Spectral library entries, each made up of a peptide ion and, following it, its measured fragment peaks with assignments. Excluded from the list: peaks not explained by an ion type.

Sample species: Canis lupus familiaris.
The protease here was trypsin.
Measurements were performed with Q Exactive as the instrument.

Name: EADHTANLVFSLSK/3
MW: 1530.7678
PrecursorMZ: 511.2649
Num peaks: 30
102.055 70 a1
110.072 325 imm(H)
120.081 999 imm(F)
129.103 623 y1-18
130.087 229 y1-17
147.113 276 y1
173.128 132 internal SL-28
183.113 82 internal SL-18
201.123 192 internal SL
207.113 43 internal FS-28
216.135 215 y2-18
234.145 670 y2
235.108 165 internal FS
253.093 116 internal DH
334.177 41 internal VFS
347.229 245 y3
434.260 340 y4
435.161 101 b4-18
536.207 175 b5-18
554.219 68 b5
563.314 40 y5-18
581.330 695 y5
607.248 188 b6-18
625.251 76 b6
680.401 179 y6
721.289 463 b7-18
739.303 401 b7
834.375 170 b8-18
835.368 90 b8-17
852.384 217 b8
How sure: firm, 99%

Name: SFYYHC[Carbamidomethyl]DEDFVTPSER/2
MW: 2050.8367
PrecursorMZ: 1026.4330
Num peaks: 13
110.072 828 imm(H)
136.076 999 imm(Y)
175.119 301 y1
207.113 308 a2
235.108 424 b2
301.129 107 internal YH
398.172 287 b3
488.247 466 y4
589.294 259 y5
746.312 317 y12^2
835.424 297 y7
950.457 136 y8
1354.568 648 y11
How sure: firm, 99%

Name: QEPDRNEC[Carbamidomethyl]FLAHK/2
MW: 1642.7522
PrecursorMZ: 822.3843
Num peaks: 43
101.071 23 a1
110.072 999 imm(H)
120.081 100 imm(F)
129.102 153 y1-18
130.087 63 y1-17
147.113 91 y1
181.109 52 internal AH-28
209.103 158 internal AH
213.087 58 internal PD
230.114 80 a2
240.097 38 b2-18
258.109 67 b2
266.161 237 y2-18
284.172 346 y2
355.209 126 y3
468.294 29 y4
506.203 26 b8-18^2
515.208 43 b8^2
579.733 35 b9-18^2
587.795 34 y9^2
588.737 45 b9^2
636.278 28 b10-18^2
671.793 33 b11-18^2
685.322 26 y11-17^2
693.832 84 y11^2
740.332 34 b6
749.329 52 b12^2
749.831 77 b12^2 isotope
813.379 117 precursor-18^2
813.876 218 precursor-17^2
869.371 34 b7
1029.407 26 b8
1159.458 33 b9-17
1176.472 54 b9
1261.566 104 a10
1271.548 32 b10-18
1272.534 49 b10-17
1289.560 112 b10
1332.603 170 a11
1342.585 45 b11-18
1343.576 119 b11-17
1360.597 341 b11
1386.667 36 y11
How sure: firm, 99%